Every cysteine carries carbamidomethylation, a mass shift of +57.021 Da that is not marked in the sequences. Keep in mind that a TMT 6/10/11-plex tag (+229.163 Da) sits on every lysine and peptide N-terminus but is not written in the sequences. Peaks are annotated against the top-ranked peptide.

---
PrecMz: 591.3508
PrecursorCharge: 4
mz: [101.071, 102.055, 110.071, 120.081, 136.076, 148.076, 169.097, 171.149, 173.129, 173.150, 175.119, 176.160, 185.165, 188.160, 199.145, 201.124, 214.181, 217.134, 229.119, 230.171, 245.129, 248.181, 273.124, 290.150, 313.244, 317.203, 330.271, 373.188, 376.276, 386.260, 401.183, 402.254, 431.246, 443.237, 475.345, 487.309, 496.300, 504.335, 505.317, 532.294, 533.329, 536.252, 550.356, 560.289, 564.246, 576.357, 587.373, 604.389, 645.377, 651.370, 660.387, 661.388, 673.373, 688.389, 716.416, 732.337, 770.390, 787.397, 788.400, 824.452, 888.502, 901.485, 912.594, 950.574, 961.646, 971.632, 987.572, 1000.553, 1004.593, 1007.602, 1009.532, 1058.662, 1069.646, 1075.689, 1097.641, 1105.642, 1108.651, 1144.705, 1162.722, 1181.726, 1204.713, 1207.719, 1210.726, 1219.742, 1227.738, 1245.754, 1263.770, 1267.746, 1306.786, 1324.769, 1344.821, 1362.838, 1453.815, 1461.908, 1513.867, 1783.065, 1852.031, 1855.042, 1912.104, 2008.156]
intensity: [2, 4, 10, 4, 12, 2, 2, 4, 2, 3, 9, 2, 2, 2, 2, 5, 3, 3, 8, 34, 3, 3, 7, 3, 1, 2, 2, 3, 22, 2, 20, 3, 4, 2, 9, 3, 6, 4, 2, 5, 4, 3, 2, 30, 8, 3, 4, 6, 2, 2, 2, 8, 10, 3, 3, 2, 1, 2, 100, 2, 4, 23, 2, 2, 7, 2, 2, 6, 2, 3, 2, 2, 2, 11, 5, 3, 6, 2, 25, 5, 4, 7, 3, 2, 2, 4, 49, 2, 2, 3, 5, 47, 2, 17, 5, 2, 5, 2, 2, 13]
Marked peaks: 102.055: Imm-E, 171.149: internal VV-CO, 173.129: internal VT-CO, 199.145: internal VV, 201.124: internal VT, 229.119: internal LD, 230.171: intact tag, 317.203: b1, 376.276: y1, 431.246: b3, 475.345: y2, 487.309: internal KE, 532.294: a4, 560.289: b4, 604.389: y3, 645.377: a5, 660.387: internal TSNK, 673.373: b5, 770.390: b6-H2O, 788.400: b6, 901.485: b7, 961.646: y4, 1000.553: b8, 1058.662: y5-NH3, 1075.689: y5, 1144.705: y6-H2O, 1162.722: y6, 1245.754: y7-H2O, 1263.770: y7, 1344.821: y8-H2O, 1362.838: y8, 1461.908: y9
Putative peptide: SGGELDIVVTSNKEVK 0.99
Modifications: only the fixed ones
Molecular formula: C95[13C]12H183N22[15N]3O33
Calculated monoisotopic mass: 2361.3724 Da
Explained intensity: 64%
Bond coverage: 14 of 15
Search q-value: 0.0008
Source protein: Protein PRRC1 (PRRC1, Q96M27)
Measured neutral mass: 2361.374 Da
Stretches of unproven order: none

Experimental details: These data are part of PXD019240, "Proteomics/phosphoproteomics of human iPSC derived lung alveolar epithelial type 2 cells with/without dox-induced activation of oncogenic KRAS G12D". Derived from Homo sapiens. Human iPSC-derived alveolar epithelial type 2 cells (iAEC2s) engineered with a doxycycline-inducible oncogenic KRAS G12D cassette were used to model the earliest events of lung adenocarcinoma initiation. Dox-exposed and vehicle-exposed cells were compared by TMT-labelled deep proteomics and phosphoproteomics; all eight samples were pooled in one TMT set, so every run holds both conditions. Sample conditions: strain: iPSC line with NKX2-1 GFP and SFTPC tdTomato reporters; material: iPSC-derived alveolar epithelial type 2 cells; genotype: doxycycline-inducible KRAS G12D in AAVS1; extract: whole proteome; tmt mix: doxycycline vs vehicle. Proteolytic enzyme: trypsin. Measurements were performed with Q Exactive HF-X as the instrument. The software merged each recognised isotope cluster into one peak at charge 1.